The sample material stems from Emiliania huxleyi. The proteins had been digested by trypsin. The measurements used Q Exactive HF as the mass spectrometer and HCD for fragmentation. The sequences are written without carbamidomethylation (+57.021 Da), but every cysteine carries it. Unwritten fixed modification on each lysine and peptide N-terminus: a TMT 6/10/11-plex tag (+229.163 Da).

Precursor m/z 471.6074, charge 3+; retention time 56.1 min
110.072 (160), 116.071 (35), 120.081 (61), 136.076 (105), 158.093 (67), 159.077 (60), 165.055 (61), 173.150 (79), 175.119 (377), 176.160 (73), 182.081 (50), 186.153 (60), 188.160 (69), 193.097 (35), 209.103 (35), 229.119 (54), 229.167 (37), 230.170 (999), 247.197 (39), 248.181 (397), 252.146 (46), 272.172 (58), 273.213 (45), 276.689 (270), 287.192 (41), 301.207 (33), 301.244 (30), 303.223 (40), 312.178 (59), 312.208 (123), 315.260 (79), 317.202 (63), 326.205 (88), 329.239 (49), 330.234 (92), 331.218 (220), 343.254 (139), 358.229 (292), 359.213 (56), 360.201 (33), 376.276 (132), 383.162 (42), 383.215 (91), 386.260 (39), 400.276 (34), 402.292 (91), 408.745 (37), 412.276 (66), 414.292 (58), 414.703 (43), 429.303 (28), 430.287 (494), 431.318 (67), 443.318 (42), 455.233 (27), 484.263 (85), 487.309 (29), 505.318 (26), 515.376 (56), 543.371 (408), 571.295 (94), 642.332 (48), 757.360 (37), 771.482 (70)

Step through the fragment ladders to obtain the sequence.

The precursor's neutral mass is 1411.800 Da, given m/z 471.6074 and charge 3+.

y ions read from the C-terminal end; the starting point is water plus a proton (19.018):
y1 175.119: +156.101 = R
y2 312.178: +137.059 = H
y3 383.215: +71.037 = A
y4 484.263: +101.048 = T
y5 571.295: +87.032 = S
y6 642.332: +71.037 = A
y7 757.360: +115.028 = D
Step from the last y ion to MH+: 655.45 = unidentified residues

Start at 1.007 (a proton) and follow the b series from the N-terminus:
b1 331.218: +330.211 = T with the terminal +229.16
b2 430.287: +99.069 = V
b3 543.371: +113.084 = L/I
b5 771.482: +228.111 = a gap that fits D + L/I, or E + V, or M + P (order open)

The complement of y 757.360 lies 113.08 from b 543.371: L/I

The assignment is TVLIDASTAHR, and calculation gives its mass as 1411.799 Da. These steps cannot tell L from I.

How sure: high, 99%
Fragment ions: 175.12 -> y1; 312.18 -> y2; 383.22 -> y3; 484.26 -> y4; 571.30 -> y5; 642.33 -> y6; 757.36 -> y7; 331.22 -> b1; 430.29 -> b2; 543.37 -> b3; 771.48 -> b5; 158.09 -> y1-NH3; 412.28 -> b2-H2O; 303.22 -> a1; 402.29 -> a2; 515.38 -> a3; 110.07 -> imm(H); 230.17 -> whole tag